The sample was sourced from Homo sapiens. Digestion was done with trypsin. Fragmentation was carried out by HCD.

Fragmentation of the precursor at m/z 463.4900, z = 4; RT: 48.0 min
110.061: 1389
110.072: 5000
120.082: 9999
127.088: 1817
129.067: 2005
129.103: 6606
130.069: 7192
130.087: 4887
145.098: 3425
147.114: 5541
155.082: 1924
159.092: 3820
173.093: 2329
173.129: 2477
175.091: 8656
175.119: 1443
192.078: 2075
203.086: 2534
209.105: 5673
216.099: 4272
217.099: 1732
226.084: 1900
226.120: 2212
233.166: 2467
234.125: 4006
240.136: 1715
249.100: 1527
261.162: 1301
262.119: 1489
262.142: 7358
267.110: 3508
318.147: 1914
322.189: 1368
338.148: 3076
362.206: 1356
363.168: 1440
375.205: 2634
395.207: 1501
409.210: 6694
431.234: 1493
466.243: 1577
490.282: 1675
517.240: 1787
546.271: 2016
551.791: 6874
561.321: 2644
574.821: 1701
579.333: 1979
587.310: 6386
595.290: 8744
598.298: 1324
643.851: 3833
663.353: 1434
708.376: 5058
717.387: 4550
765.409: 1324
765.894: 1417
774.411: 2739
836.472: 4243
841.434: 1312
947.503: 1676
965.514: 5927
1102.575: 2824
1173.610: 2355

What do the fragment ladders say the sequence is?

The precursor is at m/z 463.4900, its charge is 4+, and its neutral mass is 1849.931 Da.

Reading from the C-terminal end, the y series starts at water plus a proton (19.018):
y1 147.114: +128.096 = K
y2 262.142: +115.028 = D
y3 409.210: +147.068 = F
y4 595.290: +186.080 = W
y5 708.376: +113.086 = L/I
y6 836.472: +128.096 = K
y7 965.514: +129.042 = E
y8 1102.575: +137.061 = H
y9 1173.610: +71.035 = A
The gap from the last y ion to the whole peptide (MH+) is 677.33, which corresponds to an open gap

Putting the steps together: [677.33]AHEKLWFDK. This is not a full sequence. I and L are not distinguished.

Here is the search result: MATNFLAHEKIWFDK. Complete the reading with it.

MATNFL weighs 677.321, for the gap of 677.33.
Peptide mass: 1849.919 Da (calculated).

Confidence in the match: very high, 99%
Marked peaks: imm(H) at 110.07, imm(F) at 120.08, y1-18 at 129.10, y1-17 at 130.09, int(AT-28) at 145.10, y1 at 147.11, int(AT-18) at 155.08, imm(W) at 159.09, int(AT) at 173.09, a2 at 175.09, b2 at 203.09, int(AH) at 209.11, int(TN) at 216.10, int(FL-28) at 233.17, int(NF-28) at 234.13, int(HE-18) at 249.10, int(FL) at 261.16, int(NF) at 262.12, y2 at 262.14, int(HE) at 267.11, int(LAH) at 322.19, int(AHE) at 338.15, int(TNF) at 363.17, int(NFL) at 375.21, int(HEK) at 395.21, y3 at 409.21, int(AHEK) at 466.24, y8^2+ at 551.79, y9^2+ at 587.31, y4 at 595.29, y10^2+ at 643.85, y5 at 708.38, y11^2+ at 717.39, y12-18^2+ at 765.41, y12-17^2+ at 765.89, y12^2+ at 774.41, y6 at 836.47, y7-18 at 947.50, y7 at 965.51, y8 at 1102.58, y9 at 1173.61